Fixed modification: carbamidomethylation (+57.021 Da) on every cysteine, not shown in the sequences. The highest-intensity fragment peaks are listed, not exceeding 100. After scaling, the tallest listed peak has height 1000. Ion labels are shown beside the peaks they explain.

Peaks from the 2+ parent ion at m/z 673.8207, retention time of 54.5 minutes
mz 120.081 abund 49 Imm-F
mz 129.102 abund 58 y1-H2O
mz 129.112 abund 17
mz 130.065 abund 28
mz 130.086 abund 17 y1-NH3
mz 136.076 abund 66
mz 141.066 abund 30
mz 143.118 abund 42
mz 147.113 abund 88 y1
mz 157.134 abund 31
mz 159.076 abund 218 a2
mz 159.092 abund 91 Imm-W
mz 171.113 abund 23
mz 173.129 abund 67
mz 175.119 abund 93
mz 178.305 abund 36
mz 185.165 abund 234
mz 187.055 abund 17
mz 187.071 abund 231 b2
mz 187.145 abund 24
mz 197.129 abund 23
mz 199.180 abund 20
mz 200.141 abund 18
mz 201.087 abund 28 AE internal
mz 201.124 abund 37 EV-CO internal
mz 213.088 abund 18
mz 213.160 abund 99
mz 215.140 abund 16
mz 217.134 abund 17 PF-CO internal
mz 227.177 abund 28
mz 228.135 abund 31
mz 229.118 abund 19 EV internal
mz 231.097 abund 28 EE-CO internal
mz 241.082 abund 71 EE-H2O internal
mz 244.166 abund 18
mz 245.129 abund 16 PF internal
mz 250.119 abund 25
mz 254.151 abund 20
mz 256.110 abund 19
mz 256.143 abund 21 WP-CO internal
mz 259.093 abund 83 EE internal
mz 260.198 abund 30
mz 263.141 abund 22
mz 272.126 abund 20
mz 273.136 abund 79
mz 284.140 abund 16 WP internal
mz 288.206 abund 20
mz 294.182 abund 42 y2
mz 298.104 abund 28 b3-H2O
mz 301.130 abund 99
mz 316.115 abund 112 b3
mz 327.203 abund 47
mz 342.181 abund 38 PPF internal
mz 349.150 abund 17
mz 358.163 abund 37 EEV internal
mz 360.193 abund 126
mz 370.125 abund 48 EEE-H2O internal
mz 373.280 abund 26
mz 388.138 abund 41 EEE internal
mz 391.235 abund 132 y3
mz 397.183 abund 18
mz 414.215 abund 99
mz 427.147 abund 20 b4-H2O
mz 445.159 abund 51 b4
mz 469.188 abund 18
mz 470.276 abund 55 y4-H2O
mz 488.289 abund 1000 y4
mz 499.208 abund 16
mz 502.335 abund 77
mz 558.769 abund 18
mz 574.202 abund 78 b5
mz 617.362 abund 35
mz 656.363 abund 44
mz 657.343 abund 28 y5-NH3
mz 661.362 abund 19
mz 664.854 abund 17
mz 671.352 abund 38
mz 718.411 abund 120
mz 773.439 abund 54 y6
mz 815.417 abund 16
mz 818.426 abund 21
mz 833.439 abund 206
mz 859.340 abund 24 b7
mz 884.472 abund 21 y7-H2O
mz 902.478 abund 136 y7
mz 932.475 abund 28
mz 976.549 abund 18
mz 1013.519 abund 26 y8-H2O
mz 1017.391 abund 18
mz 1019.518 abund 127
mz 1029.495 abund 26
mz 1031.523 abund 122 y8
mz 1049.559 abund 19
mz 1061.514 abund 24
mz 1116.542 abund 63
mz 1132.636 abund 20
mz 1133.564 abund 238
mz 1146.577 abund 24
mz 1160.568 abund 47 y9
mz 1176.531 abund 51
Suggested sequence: DAEEEVWPPFK (almost certain)
Theoretical neutral mass: 1345.6190 Da; Explained intensity: 52%; Bond coverage: 8 of 10; Neutral mass: 1345.627 Da

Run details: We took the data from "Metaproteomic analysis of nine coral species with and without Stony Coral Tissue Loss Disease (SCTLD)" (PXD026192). Coral skeleton with tissue was lysed in 5% SDS by brushing and tip sonication, then reduced (DTT), alkylated (CAA) and trypsin-digested on micro S-traps; label-free bottom-up LC-MS/MS on an Orbitrap Fusion Lumos. For digestion, trypsin was used. Which instrument? Orbitrap Fusion Lumos.